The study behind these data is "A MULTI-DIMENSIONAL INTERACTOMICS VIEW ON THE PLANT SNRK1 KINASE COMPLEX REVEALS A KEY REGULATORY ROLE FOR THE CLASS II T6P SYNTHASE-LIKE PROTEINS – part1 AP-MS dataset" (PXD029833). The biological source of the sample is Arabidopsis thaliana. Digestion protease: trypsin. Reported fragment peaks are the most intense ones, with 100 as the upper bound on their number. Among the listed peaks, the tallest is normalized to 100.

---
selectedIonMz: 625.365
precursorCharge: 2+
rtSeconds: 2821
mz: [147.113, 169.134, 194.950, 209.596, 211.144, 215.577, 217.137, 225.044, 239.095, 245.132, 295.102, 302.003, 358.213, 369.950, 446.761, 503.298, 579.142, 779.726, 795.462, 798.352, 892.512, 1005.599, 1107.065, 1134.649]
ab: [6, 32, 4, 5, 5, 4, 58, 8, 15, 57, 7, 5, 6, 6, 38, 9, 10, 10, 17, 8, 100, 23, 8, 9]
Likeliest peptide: LMLPYTALSLK - 0.90
Modified residues: none; Chemical formula: C59H100N12O15S; Calculated mass: 1248.7152 Da; Intensity explained: 71%; Neutral mass: 1248.715 Da
Labelled peaks:
* 147.11 = y1
* 795.46 = y7
* 892.51 = y8
* 446.76 = y8²⁺
* 1005.60 = y9
* 503.30 = y9²⁺
* 245.13 = b2
* 358.21 = b3
* 217.14 = a2
* 211.14 = LP internal